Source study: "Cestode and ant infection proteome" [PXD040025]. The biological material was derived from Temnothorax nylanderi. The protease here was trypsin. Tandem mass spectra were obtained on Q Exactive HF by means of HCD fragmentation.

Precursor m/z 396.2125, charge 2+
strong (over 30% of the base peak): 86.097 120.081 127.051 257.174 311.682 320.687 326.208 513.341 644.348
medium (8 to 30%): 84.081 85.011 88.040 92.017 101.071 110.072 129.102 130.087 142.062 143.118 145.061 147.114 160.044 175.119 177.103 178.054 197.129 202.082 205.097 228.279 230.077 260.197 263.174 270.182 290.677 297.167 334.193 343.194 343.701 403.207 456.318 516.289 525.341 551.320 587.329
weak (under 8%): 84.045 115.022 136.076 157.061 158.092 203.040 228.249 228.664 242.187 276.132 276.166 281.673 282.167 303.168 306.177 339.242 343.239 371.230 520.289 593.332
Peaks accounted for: [(120.081, "immonium F"), (86.097, "immonium L/I"), (644.348, "y6+"), (205.097, "b2+"), (587.329, "y5+"), (516.289, "y4+"), (175.119, "y1+"), (403.207, "y3+"), (177.103, "a2+"), (276.132, "b3+"), (158.092, "y1-NH3+")]
Possible sequences:
- FGALNNR - confident, 98%
Modifications: none | Calculated mass: 790.4086 Da | Matched intensity: 27% | Backbone bonds with an ion: 5 of 6 | Order taken from the database: none